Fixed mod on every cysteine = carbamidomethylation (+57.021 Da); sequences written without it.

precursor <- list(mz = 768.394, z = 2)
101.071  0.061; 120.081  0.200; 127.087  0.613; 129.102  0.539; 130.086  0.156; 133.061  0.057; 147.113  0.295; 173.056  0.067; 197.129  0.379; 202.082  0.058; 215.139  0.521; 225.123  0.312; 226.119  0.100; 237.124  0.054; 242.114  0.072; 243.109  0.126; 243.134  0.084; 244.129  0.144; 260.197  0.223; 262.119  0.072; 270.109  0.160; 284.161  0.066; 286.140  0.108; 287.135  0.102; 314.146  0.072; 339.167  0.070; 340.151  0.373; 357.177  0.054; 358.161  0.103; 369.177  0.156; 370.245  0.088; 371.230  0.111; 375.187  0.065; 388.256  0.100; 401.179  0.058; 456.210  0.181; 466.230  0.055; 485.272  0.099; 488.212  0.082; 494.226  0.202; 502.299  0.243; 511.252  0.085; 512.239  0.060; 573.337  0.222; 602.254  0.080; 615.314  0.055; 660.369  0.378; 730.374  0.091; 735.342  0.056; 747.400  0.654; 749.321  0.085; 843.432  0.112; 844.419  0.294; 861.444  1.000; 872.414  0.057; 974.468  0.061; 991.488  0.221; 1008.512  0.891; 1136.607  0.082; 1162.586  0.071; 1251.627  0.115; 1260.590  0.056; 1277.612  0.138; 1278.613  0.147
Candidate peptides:
1. [+42.0106]-ELDKFNSSANQLK | probable
2. ELDK[+42.0106]FNSSANQLK | unlikely
These differ only in where the modification sits.
Calculated monoisotopic mass: 1534.7627 Da | Cleavages seen: 11 of 12
Fragment ions, taking the likeliest candidate:
101.071  0.061 [immonium Q]; 120.081  0.200 [immonium F]; 127.087  0.613 [?]; 129.102  0.539 [y1-H2O]; 130.086  0.156 [y1-NH3]; 133.061  0.057 [?]; 147.113  0.295 [y1]; 173.056  0.067 [?]; 197.129  0.379 [?]; 202.082  0.058 [int. NS]; 215.139  0.521 [?]; 225.123  0.312 [?]; 226.119  0.100 [?]; 237.124  0.054 [?]; 242.114  0.072 [?]; 243.109  0.126 [int. NQ]; 243.134  0.084 [?]; 244.129  0.144 [int. DK]; 260.197  0.223 [y2]; 262.119  0.072 [int. FN]; 270.109  0.160 [?]; 284.161  0.066 [?]; 286.140  0.108 [?]; 287.135  0.102 [?]; 314.146  0.072 [int. ANQ]; 339.167  0.070 [?]; 340.151  0.373 [?]; 357.177  0.054 [?]; 358.161  0.103 [?]; 369.177  0.156 [?]; 370.245  0.088 [y3-H2O]; 371.230  0.111 [y3-NH3]; 375.187  0.065 [?]; 388.256  0.100 [y3]; 401.179  0.058 [int. SANQ]; 456.210  0.181 [?]; 466.230  0.055 [?]; 485.272  0.099 [y4-NH3]; 488.212  0.082 [?]; 494.226  0.202 [?]; 502.299  0.243 [y4]; 511.252  0.085 [?]; 512.239  0.060 [?]; 573.337  0.222 [y5]; 602.254  0.080 [?]; 615.314  0.055 [?]; 660.369  0.378 [y6]; 730.374  0.091 [y7-NH3]; 735.342  0.056 [?]; 747.400  0.654 [y7]; 749.321  0.085 [?]; 843.432  0.112 [y8-H2O]; 844.419  0.294 [y8-NH3]; 861.444  1.000 [y8]; 872.414  0.057 [?]; 974.468  0.061 [?]; 991.488  0.221 [y9-NH3]; 1008.512  0.891 [y9]; 1136.607  0.082 [y10]; 1162.586  0.071 [?]; 1251.627  0.115 [y11]; 1260.590  0.056 [?]; 1277.612  0.138 [?]; 1278.613  0.147 [?]

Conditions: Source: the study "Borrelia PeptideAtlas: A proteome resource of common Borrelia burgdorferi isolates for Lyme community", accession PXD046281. Sample origin: Borreliella burgdorferi. Conditions of this sample: run type: fraction series; strain: B31-5A4; extract: total proteome, high pH reversed-phase fractionation; fraction: fraction 11.